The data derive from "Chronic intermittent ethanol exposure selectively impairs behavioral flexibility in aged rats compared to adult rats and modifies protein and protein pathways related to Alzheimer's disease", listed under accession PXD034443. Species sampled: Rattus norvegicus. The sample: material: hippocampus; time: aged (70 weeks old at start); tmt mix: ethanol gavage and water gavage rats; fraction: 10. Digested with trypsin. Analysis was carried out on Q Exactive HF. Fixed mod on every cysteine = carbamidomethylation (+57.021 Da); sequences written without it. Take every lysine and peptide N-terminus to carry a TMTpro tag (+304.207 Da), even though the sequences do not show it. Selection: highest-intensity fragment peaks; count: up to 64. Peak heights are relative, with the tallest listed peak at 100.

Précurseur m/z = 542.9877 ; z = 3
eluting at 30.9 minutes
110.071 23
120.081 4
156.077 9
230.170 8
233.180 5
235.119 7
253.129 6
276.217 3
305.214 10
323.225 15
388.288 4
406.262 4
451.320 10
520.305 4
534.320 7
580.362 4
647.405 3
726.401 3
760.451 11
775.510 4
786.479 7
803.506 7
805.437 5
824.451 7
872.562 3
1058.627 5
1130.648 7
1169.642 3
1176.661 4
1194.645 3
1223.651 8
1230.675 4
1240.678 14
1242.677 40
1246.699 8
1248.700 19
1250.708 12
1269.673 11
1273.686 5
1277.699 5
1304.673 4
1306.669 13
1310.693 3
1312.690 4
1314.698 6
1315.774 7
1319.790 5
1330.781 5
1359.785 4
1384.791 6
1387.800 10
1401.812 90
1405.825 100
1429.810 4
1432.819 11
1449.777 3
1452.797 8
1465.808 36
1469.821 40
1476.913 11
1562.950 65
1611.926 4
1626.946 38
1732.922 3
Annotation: y1 = 451.320 | y2 = 580.362 | y4 = 824.451 | b1 = 406.262 | b3 = 534.320 | b4 = 647.405 | b5 = 803.506 | y4-CH4SO = 760.451 | b5-NH3 = 786.479 | a5 = 775.510 | prec = 1626.946 | intact tag = 305.214
Top candidate: TAGLRPM[Oxidation]EK (fairly high, 90%)
PTMs: oxidation on M7
Calculated monoisotopic mass: 1625.9420 Da
Bond coverage: 6 of 8
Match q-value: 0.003
Source protein: Glycylpeptide N-tetradecanoyltransferase 1 (Nmt1, Q8K1Q0)
Taxon: Rattus norvegicus
Observed mass: 1625.941 Da